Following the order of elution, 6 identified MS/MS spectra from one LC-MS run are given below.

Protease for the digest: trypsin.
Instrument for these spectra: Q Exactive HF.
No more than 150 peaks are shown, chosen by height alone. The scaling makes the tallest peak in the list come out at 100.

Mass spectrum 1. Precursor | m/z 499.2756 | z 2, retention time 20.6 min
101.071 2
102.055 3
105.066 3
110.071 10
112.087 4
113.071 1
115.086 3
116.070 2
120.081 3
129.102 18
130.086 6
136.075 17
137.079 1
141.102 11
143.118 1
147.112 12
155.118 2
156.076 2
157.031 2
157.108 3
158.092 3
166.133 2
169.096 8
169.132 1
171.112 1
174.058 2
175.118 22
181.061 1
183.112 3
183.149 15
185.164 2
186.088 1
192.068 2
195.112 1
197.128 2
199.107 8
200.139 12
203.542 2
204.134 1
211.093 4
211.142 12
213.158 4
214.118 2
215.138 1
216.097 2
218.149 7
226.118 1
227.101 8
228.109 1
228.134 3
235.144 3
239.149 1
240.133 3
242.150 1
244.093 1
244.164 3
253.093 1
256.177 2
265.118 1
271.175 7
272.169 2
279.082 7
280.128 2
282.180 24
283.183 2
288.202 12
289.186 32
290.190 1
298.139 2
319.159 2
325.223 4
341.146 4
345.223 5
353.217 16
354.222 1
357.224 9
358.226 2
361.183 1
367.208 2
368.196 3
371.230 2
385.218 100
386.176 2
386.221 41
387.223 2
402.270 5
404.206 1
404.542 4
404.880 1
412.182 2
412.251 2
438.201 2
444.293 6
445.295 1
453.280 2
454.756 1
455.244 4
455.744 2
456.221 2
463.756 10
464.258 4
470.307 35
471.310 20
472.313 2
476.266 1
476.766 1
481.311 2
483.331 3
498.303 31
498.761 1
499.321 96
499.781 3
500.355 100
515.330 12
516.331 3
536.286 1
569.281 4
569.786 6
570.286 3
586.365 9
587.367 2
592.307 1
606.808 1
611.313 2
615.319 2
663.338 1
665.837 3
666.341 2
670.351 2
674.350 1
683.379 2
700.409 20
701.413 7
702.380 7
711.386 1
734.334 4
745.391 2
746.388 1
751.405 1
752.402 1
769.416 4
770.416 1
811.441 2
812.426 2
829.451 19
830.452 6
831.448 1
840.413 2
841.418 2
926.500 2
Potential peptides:
1) APENAAVAVR (0.99)
Molecular formula: C42H72N14O14
Intensity explained: 18%
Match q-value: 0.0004
Peak labels: immonium E at 102.055; immonium R-NH3 at 112.087; a2 at 141.102; y1-H2O at 157.108; y1-NH3 at 158.092; b2 at 169.096; y1 at 175.118; internal-AAV at 242.150; y2-H2O at 256.177; b3-H2O at 280.128; b3 at 298.139; internal-PEN at 341.146; y3 at 345.223; b4 at 412.182; y4 at 444.293; y4 isotope at 445.295; y9-NH3++ at 455.244; y9-NH3++ isotope at 455.744; y9++ at 463.756; y9++ isotope at 464.258; y5 at 515.330; y5 isotope at 516.331; y6 at 586.365; y6 isotope at 587.367; y7-NH3 at 683.379; y7 at 700.409; y7 isotope at 701.413; y8-H2O at 811.441; y8-NH3 at 812.426; y8 at 829.451; y8 isotope at 830.452; y9 at 926.500

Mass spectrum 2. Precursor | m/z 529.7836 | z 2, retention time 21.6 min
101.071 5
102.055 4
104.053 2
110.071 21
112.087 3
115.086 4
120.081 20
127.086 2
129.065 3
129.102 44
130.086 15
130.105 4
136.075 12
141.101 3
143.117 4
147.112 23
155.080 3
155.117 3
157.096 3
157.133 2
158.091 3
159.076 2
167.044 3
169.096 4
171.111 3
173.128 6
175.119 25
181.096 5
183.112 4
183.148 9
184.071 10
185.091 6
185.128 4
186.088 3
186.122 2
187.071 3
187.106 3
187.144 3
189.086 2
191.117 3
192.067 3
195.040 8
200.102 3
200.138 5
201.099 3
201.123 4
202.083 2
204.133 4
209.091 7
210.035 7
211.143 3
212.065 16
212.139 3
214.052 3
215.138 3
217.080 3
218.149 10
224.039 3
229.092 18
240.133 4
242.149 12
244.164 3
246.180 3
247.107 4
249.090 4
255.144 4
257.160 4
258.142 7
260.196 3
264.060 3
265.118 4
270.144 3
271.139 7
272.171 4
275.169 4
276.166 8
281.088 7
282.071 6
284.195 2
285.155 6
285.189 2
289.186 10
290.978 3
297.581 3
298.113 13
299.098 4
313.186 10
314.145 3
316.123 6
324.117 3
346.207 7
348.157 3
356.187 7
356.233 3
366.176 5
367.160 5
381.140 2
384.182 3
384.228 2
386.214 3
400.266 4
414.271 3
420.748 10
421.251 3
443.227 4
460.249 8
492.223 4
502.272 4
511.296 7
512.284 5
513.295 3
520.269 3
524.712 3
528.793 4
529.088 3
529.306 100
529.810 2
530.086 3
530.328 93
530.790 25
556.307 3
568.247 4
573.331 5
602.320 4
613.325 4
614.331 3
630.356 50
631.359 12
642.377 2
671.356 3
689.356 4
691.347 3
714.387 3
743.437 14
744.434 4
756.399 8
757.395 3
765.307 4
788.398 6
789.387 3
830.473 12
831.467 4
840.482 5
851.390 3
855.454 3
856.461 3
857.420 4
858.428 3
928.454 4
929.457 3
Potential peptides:
1) NNSIGLNAQK (0.99)
Molecular formula: C43H75N15O16
Intensity explained: 28%
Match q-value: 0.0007
Peak labels: immonium Q at 101.071; y1-H2O at 129.102; y1-NH3 at 130.086; y1-H2O isotope at 130.105; y1 at 147.112; a2 at 201.099; b2-NH3 at 212.065; b2 at 229.092; y2-H2O at 257.160; y2-NH3 at 258.142; y2 at 275.169; internal-IGL at 284.195; internal-GLN at 285.155; b3-H2O at 298.113; b3-NH3 at 299.098; internal-NAQ at 314.145; b3 at 316.123; y3 at 346.207; y4-NH3 at 443.227; y4 at 460.249; y5-NH3 at 556.307; y5 at 573.331; y6-NH3 at 613.325; y6-NH3 isotope at 614.331; y6 at 630.356; y6 isotope at 631.359; y7 at 743.437; y8 at 830.473

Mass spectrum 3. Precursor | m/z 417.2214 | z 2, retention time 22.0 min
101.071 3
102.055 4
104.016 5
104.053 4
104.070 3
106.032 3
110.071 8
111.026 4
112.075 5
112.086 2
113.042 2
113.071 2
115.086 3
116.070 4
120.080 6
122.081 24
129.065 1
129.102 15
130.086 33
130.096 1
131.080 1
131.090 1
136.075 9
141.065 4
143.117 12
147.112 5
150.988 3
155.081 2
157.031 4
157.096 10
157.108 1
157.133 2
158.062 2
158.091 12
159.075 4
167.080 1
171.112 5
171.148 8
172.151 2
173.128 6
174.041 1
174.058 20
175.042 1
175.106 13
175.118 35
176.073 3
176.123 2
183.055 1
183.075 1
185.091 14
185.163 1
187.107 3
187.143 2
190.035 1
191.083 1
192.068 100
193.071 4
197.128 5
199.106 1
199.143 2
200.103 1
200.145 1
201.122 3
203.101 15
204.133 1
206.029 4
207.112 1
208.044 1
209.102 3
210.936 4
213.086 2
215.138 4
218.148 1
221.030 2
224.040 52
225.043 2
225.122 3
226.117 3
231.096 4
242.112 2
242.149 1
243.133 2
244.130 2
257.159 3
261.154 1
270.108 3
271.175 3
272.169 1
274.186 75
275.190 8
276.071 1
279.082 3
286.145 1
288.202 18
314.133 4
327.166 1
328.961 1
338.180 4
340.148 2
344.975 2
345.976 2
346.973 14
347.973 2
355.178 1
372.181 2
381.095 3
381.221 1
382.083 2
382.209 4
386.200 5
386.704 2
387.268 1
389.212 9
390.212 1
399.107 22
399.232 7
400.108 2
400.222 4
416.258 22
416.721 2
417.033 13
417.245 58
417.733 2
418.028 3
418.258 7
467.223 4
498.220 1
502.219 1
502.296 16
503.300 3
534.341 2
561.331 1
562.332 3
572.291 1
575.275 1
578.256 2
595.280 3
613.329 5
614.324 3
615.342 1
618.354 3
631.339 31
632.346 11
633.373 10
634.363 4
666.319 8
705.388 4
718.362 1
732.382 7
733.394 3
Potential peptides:
1) TTEIDVR (0.99)
Molecular formula: C34H60N10O14
Intensity explained: 27%
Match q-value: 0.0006
Peak labels: immonium E at 102.055; immonium R-NH3 at 112.086; y1-H2O at 157.108; y1-NH3 at 158.091; a2 at 175.106; y1 at 175.118; y1 isotope at 176.123; b2-H2O at 185.091; b2 at 203.101; y2-NH3 at 257.159; y2 at 274.186; y2 isotope at 275.190; b3-H2O at 314.133; y3 at 389.212; y3 isotope at 390.212; y4 at 502.296; y4 isotope at 503.300; y5-H2O at 613.329; y5 at 631.339; y5 isotope at 632.346; y6 at 732.382

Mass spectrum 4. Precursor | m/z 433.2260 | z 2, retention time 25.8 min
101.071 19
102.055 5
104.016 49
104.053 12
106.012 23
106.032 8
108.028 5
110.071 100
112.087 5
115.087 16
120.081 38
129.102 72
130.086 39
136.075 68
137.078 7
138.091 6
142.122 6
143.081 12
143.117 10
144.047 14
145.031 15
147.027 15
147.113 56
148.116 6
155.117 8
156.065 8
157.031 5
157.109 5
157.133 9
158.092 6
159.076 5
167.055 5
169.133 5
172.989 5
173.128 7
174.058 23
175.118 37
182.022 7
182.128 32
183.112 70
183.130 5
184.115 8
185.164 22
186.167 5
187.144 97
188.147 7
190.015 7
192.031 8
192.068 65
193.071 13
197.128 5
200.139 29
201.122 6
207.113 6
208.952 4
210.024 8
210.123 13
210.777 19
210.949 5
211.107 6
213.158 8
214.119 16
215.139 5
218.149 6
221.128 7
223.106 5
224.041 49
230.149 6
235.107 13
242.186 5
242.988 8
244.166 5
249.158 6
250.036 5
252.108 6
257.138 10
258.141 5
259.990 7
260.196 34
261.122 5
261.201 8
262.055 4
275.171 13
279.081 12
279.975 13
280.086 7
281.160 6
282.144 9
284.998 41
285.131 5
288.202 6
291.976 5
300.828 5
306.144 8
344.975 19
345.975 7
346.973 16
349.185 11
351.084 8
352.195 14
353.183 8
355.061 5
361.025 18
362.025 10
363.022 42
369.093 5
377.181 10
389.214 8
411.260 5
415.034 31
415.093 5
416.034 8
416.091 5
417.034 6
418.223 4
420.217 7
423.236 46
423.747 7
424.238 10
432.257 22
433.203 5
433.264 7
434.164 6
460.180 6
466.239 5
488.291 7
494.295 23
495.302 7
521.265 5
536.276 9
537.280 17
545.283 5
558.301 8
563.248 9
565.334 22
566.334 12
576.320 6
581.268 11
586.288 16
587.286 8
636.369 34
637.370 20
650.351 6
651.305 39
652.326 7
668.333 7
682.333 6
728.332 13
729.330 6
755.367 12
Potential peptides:
1) TIDFNGAK (0.99)
Molecular formula: C38H60N10O13
Intensity explained: 19%
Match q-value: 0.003
Peak labels: immonium F at 120.081; y1-H2O at 129.102; y1-NH3 at 130.086; y1 at 147.113; y1 isotope at 148.116; a2 at 187.144; a2 isotope at 188.147; b2-H2O at 197.128; y2-H2O at 200.139; y2-NH3 at 201.122; b2 at 215.139; y2 at 218.149; y3 at 275.171; y4 at 389.214; y6 at 651.305

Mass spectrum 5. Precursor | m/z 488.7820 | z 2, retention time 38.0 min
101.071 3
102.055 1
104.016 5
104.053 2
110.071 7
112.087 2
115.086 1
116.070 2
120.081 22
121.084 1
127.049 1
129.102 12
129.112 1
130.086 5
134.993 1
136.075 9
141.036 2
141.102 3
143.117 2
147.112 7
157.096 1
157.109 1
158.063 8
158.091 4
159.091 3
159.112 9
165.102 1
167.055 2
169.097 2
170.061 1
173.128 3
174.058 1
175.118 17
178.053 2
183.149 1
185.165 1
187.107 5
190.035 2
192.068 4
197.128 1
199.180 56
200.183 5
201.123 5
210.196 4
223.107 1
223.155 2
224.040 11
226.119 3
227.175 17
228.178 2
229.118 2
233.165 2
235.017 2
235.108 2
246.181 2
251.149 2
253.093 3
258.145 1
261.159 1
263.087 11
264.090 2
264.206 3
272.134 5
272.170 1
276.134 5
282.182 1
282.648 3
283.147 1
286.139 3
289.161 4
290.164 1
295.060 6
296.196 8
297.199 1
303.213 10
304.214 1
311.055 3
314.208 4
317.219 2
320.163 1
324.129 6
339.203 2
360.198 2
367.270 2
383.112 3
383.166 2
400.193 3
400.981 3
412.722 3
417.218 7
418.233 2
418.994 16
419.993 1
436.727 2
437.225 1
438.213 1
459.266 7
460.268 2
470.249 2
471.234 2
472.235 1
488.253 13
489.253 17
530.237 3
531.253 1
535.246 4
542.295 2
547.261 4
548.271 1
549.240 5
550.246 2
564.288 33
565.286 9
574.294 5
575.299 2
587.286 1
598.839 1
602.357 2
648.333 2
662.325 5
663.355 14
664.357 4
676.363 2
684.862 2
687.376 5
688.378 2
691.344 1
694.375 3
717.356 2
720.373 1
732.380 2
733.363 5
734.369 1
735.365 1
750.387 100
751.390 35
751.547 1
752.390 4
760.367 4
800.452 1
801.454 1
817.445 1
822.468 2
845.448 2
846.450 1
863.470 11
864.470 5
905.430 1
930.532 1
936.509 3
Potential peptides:
1) LLSVFQNR (0.99)
Molecular formula: C44H73N13O12
Intensity explained: 56%
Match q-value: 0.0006
Peak labels: immonium Q at 101.071; immonium R-NH3 at 112.087; immonium F at 120.081; immonium F isotope at 121.084; immonium R at 129.112; y1-H2O at 157.109; y1-NH3 at 158.091; internal-SV-CO at 159.112; internal-SV-H2O at 169.097; internal-LS-CO at 173.128; y1 at 175.118; internal-SV at 187.107; a2 at 199.180; a2 isotope at 200.183; internal-LS at 201.123; b2 at 227.175; b2 isotope at 228.178; y2-NH3 at 272.134; internal-FQ at 276.134; y4++ at 282.648; y4++ isotope at 283.147; y2 at 289.161; y2 isotope at 290.164; b3-H2O at 296.196; b3-H2O isotope at 297.199; b3 at 314.208; y3-NH3 at 400.193; y3 at 417.218; y4-NH3 at 547.261; y4 at 564.288; y4 isotope at 565.286; y5 at 663.355; y5 isotope at 664.357; y6-H2O at 732.380; y6-NH3 at 733.363; y6-NH3 isotope at 734.369; y6 at 750.387; y6 isotope at 751.390; y6 2nd isotope at 752.390; y7 at 863.470; y7 isotope at 864.470

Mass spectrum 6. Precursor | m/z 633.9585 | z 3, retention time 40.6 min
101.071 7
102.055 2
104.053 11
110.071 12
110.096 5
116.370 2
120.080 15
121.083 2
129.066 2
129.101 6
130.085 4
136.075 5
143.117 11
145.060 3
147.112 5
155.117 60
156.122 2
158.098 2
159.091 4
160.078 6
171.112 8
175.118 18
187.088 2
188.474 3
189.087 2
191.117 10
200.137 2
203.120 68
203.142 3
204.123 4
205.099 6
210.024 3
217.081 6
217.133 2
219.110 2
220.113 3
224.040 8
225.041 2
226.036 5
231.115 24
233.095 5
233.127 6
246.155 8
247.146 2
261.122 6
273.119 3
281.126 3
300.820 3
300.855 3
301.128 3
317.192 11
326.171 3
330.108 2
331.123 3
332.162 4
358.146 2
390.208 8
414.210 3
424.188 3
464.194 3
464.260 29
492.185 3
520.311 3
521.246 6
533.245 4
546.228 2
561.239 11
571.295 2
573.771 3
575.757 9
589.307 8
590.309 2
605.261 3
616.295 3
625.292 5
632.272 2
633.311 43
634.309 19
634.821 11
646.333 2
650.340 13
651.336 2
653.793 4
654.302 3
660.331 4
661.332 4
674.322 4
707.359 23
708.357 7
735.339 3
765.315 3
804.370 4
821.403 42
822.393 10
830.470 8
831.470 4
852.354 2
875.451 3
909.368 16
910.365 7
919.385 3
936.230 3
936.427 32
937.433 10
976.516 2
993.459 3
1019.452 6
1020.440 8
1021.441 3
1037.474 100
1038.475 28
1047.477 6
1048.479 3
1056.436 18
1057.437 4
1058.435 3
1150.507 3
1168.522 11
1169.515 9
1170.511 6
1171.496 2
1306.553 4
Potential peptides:
1) VAPYYHLFGSDEMSQR (0.99)
Molecular formula: C85H122N22O26S
Intensity explained: 16%
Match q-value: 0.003
Peak labels: immonium Q at 101.071; immonium E at 102.055; immonium M at 104.053; immonium H at 110.071; immonium F at 120.080; immonium F isotope at 121.083; immonium Y at 136.075; a2 at 143.117; b2 at 171.112; y1 at 175.118; y3 at 390.208; y4 at 521.246; y11++ at 653.793; y6 at 765.315; y7 at 852.354; y8 at 909.368; y8 isotope at 910.365; y9 at 1056.436; y9 isotope at 1057.437; y9 2nd isotope at 1058.435